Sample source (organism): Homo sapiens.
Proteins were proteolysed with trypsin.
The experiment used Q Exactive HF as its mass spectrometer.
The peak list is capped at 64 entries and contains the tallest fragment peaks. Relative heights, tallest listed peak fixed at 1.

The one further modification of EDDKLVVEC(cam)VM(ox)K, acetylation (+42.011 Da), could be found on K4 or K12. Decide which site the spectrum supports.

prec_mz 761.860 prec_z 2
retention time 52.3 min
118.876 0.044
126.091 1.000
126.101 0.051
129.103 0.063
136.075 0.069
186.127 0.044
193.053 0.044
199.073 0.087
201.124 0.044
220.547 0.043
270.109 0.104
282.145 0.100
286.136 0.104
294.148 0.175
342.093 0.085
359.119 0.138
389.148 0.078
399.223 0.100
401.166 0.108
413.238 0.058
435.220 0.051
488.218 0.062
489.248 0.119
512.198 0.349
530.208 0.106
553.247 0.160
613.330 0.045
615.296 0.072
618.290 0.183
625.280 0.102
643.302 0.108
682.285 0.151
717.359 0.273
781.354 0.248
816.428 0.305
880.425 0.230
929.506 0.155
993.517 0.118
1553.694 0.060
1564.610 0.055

So it is K4: EDDK(ac)LVVEC(cam)VM(ox)K. The signal assigned to y2 at 294.148, y6 at 781.354 and y7 at 880.425 is compatible with K4 and not with K12.

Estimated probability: 99%
Labelled peaks: 126.09: imm K(ac)-NH3, 129.10: y1-H2O, 294.15: y2, 342.09: b3-H2O, 389.15: internal VEC(cam), 399.22: internal DK(ac)L, 401.17: internal DDK(ac), 488.22: internal VVEC(cam), 489.25: y4-CH4SO, 512.20: b4-H2O, 530.21: b4, 553.25: y4, 615.30: b10^2+, 618.29: y5-CH4SO, 625.28: b5-H2O, 643.30: b5, 682.29: y5, 717.36: y6-CH4SO, 781.35: y6, 816.43: y7-CH4SO, 880.43: y7, 929.51: y8-CH4SO, 993.52: y8